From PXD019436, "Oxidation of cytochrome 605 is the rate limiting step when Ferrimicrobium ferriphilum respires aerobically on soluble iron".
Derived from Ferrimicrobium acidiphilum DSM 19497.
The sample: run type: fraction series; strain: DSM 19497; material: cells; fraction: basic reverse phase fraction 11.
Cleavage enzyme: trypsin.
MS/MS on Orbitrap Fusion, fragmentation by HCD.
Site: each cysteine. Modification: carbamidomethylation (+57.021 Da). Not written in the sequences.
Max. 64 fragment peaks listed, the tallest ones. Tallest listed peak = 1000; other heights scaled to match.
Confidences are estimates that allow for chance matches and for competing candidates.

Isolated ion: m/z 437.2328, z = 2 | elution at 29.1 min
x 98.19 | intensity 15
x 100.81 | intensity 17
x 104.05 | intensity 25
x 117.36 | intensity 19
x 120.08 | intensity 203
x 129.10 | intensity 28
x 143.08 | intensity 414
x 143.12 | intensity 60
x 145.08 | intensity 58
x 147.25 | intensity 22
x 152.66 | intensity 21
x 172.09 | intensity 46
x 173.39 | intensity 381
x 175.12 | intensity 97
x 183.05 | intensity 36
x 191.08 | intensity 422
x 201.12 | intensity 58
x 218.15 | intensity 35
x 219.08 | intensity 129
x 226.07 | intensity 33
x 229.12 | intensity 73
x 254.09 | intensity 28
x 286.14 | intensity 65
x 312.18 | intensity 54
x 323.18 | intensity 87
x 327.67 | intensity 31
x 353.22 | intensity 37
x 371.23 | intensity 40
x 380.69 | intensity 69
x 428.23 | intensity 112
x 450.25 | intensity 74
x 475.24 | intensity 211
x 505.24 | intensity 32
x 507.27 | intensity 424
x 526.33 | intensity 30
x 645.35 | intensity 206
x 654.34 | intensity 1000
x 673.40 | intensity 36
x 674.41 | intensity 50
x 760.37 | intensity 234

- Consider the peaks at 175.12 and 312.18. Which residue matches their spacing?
  Peak-to-peak difference 137.06; matches histidine (H), residue mass 137.06.

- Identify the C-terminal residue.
  R = arginine.

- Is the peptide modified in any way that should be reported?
  Negative.

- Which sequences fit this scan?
  LDGIYHR 0.99

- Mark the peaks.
  175.12 y1; 312.18 y2; 475.24 y3; 645.35 y5; 323.18 y5(2+); 760.37 y6; 380.69 y6(2+); 229.12 b2; 286.14 b3; 201.12 a2; 428.23 parent-18(2+)